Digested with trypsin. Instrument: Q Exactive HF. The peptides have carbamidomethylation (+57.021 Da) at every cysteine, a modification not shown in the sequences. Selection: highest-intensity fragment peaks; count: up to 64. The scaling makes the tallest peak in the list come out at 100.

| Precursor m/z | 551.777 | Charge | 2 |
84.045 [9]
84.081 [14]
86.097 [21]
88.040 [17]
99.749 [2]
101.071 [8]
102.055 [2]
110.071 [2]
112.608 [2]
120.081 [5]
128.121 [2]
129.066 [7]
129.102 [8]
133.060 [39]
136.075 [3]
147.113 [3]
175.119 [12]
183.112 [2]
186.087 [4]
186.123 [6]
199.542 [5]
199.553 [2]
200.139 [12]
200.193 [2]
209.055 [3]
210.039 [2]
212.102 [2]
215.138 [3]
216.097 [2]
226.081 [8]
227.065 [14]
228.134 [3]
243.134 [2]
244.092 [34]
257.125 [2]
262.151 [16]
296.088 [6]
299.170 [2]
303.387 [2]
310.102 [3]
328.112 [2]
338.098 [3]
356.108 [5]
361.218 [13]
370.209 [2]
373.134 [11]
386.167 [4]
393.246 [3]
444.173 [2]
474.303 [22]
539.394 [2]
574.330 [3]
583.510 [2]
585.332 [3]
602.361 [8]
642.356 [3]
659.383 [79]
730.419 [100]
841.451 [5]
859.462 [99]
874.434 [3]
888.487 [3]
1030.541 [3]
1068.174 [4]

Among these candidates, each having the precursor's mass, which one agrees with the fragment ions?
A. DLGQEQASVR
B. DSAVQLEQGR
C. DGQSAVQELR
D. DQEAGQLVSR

D; DQEAGQLVSR. The b and y ion matches total 3 for A, 1 for B, 1 for C and 11 for D.

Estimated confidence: near certain
Ions assigned: y1 at 175.12 | y2 at 262.15 | y3 at 361.22 | y4 at 474.30 | y5 at 602.36 | y6 at 659.38 | y7 at 730.42 | y8 at 859.46 | b2 at 244.09 | b3 at 373.13 | b4 at 444.17 | y5-NH3 at 585.33 | y6-NH3 at 642.36 | y8-H2O at 841.45 | b2-H2O at 226.08 | b2-NH3 at 227.07 | b3-NH3 at 356.11 | a1 at 88.04 | a2 at 216.10 | internal-AG at 129.07 | internal-GQ at 186.09 | internal-AGQ at 257.13 | internal-GQL at 299.17 | internal-AGQL at 370.21 | internal-QEAG at 386.17 | E-H2O immonium at 84.05 | L/I immonium at 86.10 | Q immonium at 101.07 | E immonium at 102.06